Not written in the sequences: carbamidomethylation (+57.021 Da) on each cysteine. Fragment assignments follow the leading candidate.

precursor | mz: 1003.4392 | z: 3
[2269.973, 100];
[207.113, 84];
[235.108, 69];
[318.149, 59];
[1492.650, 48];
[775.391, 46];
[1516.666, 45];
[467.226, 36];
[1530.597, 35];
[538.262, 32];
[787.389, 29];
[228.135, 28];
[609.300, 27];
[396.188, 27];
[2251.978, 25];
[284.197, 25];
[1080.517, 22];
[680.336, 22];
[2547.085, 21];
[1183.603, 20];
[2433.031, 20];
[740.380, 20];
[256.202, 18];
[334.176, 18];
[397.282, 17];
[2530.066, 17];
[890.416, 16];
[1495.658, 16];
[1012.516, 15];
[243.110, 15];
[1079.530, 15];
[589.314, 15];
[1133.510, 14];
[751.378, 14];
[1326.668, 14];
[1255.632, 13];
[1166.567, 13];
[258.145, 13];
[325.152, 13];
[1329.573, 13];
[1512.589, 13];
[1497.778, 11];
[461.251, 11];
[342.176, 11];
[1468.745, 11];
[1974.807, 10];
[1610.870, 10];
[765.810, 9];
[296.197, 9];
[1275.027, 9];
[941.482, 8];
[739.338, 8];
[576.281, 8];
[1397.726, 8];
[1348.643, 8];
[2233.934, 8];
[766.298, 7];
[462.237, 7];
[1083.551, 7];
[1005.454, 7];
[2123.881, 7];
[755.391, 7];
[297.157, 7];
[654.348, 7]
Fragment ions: 461.251 y3 +WQK, 589.314 y5 +GA, 775.391 y6 +W, 890.416 y7 +D, 1005.454 y8 +D, 1133.510 y9 +Q, 1492.650 y12 +PFD, 1974.807 y16, 2269.973 y19 +PVV, 2433.031 y20 +Y, 2547.085 y21 +N, 235.108 b2 +SF, 334.176 b3 +V, 462.237 b4 +Q, 576.281 b5 +N, 739.338 b6 +Y, 1516.666 b13, 2233.934 b19, 258.145 y2-NH3, 2251.978 y19-H2O, 1329.573 y22-NH3²⁺, 2530.066 b22-H2O, 207.113 a2, 228.135 int. VQ, 243.110 int. QN, 296.197 int. PVV, 342.176 int. VQN
Best hit: SFVQNYPVVSIEDPFDQDDWGAWQK plus a calcium ion in place of two protons (+37.947 Da), site not determined (confidence 90%)
Organism: Mus musculus | Neutral mass: 3007.296 Da

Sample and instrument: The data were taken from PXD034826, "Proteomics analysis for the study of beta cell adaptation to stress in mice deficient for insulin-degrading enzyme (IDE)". Taxon: Mus musculus. Sample conditions: strain: NOD; material: pancreatic islets. The proteins underwent trypsin digestion. Measurements were performed with timsTOF as the instrument. Fragment m/z values are singly charged equivalents where a charge could be assigned, and as recorded otherwise.